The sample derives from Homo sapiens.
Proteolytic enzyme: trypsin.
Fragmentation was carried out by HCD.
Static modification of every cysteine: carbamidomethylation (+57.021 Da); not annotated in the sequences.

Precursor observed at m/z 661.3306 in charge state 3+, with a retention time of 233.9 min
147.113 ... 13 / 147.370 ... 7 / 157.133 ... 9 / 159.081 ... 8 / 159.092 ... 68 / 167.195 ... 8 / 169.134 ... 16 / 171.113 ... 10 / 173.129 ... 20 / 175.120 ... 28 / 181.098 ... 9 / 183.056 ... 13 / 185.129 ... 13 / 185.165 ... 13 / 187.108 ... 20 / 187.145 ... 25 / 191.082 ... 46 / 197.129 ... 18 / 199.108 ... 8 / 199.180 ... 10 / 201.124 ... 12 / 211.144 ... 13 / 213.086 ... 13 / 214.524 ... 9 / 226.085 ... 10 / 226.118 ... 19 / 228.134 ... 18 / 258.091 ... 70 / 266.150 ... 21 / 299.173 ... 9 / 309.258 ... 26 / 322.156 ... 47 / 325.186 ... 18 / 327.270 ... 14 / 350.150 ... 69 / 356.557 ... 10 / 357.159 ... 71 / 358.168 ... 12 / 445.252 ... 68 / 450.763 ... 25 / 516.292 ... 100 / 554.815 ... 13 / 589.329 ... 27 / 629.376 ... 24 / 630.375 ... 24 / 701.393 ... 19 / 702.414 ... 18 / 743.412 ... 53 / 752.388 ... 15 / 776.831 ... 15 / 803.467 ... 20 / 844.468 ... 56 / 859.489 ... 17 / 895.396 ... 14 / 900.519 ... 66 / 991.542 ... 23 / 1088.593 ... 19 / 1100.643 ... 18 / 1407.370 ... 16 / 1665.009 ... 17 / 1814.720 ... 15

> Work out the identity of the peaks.
159.092 = imm W; 175.120 = y1; 299.173 = int(NLA); 322.156 = a2; 350.150 = b2; 357.159 = int(VPC); 445.252 = y4; 516.292 = y5; 629.376 = y6; 743.412 = y7; 844.468 = y8; 991.542 = y9

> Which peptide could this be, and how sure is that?
YWVPCVWFTNLAAQAR
Match probability: 99%

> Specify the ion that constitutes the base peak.
The peak at m/z 516.292 is assigned to y5, which represents the last 5 residues (AAQAR), charge 1+.

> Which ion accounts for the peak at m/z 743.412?
m/z 743.412: y7, the last 7 residues (NLAAQAR), charge 1+.